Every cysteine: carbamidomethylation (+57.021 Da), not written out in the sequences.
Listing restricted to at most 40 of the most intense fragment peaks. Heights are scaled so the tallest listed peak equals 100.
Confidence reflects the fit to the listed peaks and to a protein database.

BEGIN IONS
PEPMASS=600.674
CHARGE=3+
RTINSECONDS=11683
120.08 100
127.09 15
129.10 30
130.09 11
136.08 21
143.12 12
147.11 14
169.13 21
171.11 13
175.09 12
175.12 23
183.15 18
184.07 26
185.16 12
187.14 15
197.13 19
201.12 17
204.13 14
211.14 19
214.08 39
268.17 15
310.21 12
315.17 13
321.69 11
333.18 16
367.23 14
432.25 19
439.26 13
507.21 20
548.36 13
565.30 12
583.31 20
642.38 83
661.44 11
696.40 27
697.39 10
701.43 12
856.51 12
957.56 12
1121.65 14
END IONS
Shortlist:
* PVAVSELFTTLPIVQ(+0.98)GK [high]
Formula: C84H138N18O25; Calculated mass: 1799.0081 Da; Share of listed intensity explained: 68%; Protein: Ribonuclease P protein subunit p30 (RPP30, P78346); Position in protein: 51-67; Taxon: Homo sapiens
Fragment annotation: F immonium (120.08), y1-H2O (129.10), y1-NH3 (130.09), int. VA-CO (143.12), y1 (147.11), a2 (169.13), int. VA (171.11), int. LP-CO (183.15), b2 (197.13), y2 (204.13), int. LP (211.14), b3 (268.17), int. PIV (310.21), y3-H2O (315.17), y6++ (321.69), y3 (333.18), b4 (367.23), y4 (432.25), int. PIVQ(+0.98) (439.26), b6-H2O (565.30), b6 (583.31), y6 (642.38), b7 (696.40), y8 (856.51), y9 (957.56)

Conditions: Sample from Homo sapiens. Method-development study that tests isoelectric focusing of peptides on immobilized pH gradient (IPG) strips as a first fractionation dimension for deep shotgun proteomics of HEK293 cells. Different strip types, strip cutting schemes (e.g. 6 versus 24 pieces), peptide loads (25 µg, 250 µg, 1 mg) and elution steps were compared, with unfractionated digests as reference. Conditions of this sample: run type: fraction series; strain: HEK293; material: cells; dose: 250 µg peptide; fraction: 06. The protease used was trypsin. Fragment ions were generated by HCD.